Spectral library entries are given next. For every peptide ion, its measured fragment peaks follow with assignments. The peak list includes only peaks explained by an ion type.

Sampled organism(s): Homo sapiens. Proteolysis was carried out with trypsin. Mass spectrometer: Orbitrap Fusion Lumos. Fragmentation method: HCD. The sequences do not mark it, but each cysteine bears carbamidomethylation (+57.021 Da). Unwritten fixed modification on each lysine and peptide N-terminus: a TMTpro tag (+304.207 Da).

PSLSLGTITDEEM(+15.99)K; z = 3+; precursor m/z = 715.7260
#1 187.144 | 11 = int TI-CO
#2 215.138 | 7 = int TI
#3 217.081 | 16 = int TD
#4 245.076 | 7 = int DE
#5 267.682 | 7 = y_2-CH4SO^2
#6 299.681 | 8 = y_2^2
#7 305.214 | 20 = whole tag
#8 346.124 | 8 = int TDE
#9 355.197 | 12 = y_3-H2O^2
#10 451.320 | 90 = y_1
#11 489.299 | 23 = b_2
#12 534.357 | 37 = y_2-CH4SO
#13 574.388 | 7 = a_3
#14 584.372 | 13 = b_3-H2O
#15 598.355 | 49 = y_2
#16 602.383 | 46 = b_3
#17 663.400 | 23 = y_3-CH4SO
#18 671.404 | 50 = b_4-H2O
#19 689.415 | 100 = b_4
#20 709.386 | 6 = y_3-H2O
#21 727.398 | 27 = y_3
#22 774.505 | 7 = a_5
#23 784.488 | 11 = b_5-H2O
#24 792.442 | 15 = y_4-CH4SO
#25 802.499 | 40 = b_5
#26 838.429 | 9 = y_4-H2O
#27 856.440 | 14 = y_4
#28 859.520 | 45 = b_6
#29 907.469 | 20 = y_5-CH4SO
#30 932.573 | 9 = a_7
#31 942.557 | 70 = b_7-H2O
#32 960.568 | 54 = b_7
#33 971.468 | 19 = y_5
#34 1008.516 | 37 = y_6-CH4SO
#35 1055.641 | 10 = b_8-H2O
#36 1072.514 | 25 = y_6
#37 1073.653 | 9 = b_8
Est. probability: 99%

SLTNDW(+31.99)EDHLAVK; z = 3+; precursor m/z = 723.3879
#1 110.071 | 48 = imm H
#2 305.214 | 13 = whole tag
#3 392.246 | 12 = b_1
#4 436.287 | 10 = y_5^2
#5 451.319 | 63 = y_1
#6 505.329 | 13 = b_2
#7 550.388 | 48 = y_2
#8 606.378 | 10 = b_3
#9 621.425 | 100 = y_3
#10 717.825 | 82 = b_9^2
#11 720.420 | 12 = b_4
#12 734.509 | 40 = y_4
#13 774.368 | 17 = b_10^2
#14 809.886 | 27 = b_11^2
#15 835.448 | 26 = b_5
#16 871.568 | 8 = y_5
#17 1053.519 | 10 = b_6
#18 1182.560 | 18 = b_7
#19 1297.586 | 78 = b_8
#20 1434.643 | 7 = b_9
Est. probability: 90%

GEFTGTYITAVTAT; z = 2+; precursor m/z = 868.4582
#1 136.076 | 73 = imm Y
#2 173.092 | 16 = y_2-H2O
#3 274.139 | 21 = y_3-H2O
#4 373.208 | 6 = y_4-H2O
#5 491.278 | 9 = b_2
#6 638.346 | 22 = b_3
#7 739.394 | 22 = b_4
#8 796.415 | 24 = b_5
#9 879.452 | 69 = b_6-H2O
#10 897.463 | 100 = b_6
#11 1032.531 | 11 = a_7
#12 1042.515 | 15 = b_7-H2O
#13 1060.526 | 84 = b_7
#14 1173.609 | 29 = b_8
#15 1256.646 | 7 = b_9-H2O
#16 1274.658 | 11 = b_9
#17 1345.695 | 7 = b_10
Est. probability: 99%

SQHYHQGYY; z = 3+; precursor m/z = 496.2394
#1 110.071 | 46 = imm H
#2 136.076 | 100 = imm Y
#3 182.081 | 19 = y_1
#4 186.087 | 3 = int QG
#5 266.125 | 6 = int QH
#6 273.134 | 5 = int HY-CO
#7 301.129 | 9 = int HY
#8 305.214 | 3 = whole tag
#9 323.146 | 5 = int HQG
#10 329.186 | 20 = b_3^2
#11 345.144 | 4 = y_2
#12 392.247 | 9 = b_1
#13 410.717 | 11 = b_4^2
#14 429.188 | 3 = int QHY
#15 479.247 | 26 = b_5^2
#16 486.209 | 3 = int YHQG
#17 492.311 | 4 = a_2
#18 502.294 | 3 = b_2-H2O
#19 520.305 | 23 = b_2
#20 534.271 | 2 = b_6-H2O^2
#21 543.276 | 12 = b_6^2
#22 562.782 | 2 = b_7-H2O^2
#23 563.275 | 4 = b_7-NH3^2
#24 571.787 | 17 = b_7^2
#25 629.369 | 8 = a_3
#26 657.364 | 28 = b_3
#27 792.432 | 12 = a_4
#28 820.427 | 26 = b_4
Est. probability: 99%

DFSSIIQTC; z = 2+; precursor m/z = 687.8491
#1 120.081 | 1 = imm F
#2 179.048 | 63 = y_1
#3 212.103 | 7 = int QT-H2O
#4 230.113 | 4 = int QT
#5 242.150 | 7 = int IQ
#6 262.085 | 7 = y_2-H2O
#7 280.096 | 62 = y_2
#8 305.214 | 1 = whole tag
#9 343.197 | 3 = int IQT
#10 390.143 | 22 = y_3-H2O
#11 391.127 | 6 = y_3-NH3
#12 408.154 | 3 = y_3
#13 420.241 | 19 = b_1
#14 503.227 | 3 = y_4-H2O
#15 504.212 | 2 = y_4-NH3
#16 539.313 | 2 = a_2
#17 567.309 | 11 = b_2
#18 626.345 | 2 = a_3
#19 636.330 | 7 = b_3-H2O
#20 654.341 | 17 = b_3
#21 713.378 | 10 = a_4
#22 723.362 | 50 = b_4-H2O
#23 741.373 | 100 = b_4
#24 826.461 | 30 = a_5
#25 836.446 | 35 = b_5-H2O
#26 854.456 | 98 = b_5
#27 939.544 | 4 = a_6
#28 967.540 | 45 = b_6
#29 1067.600 | 2 = a_7
#30 1095.597 | 12 = b_7
Est. probability: 99%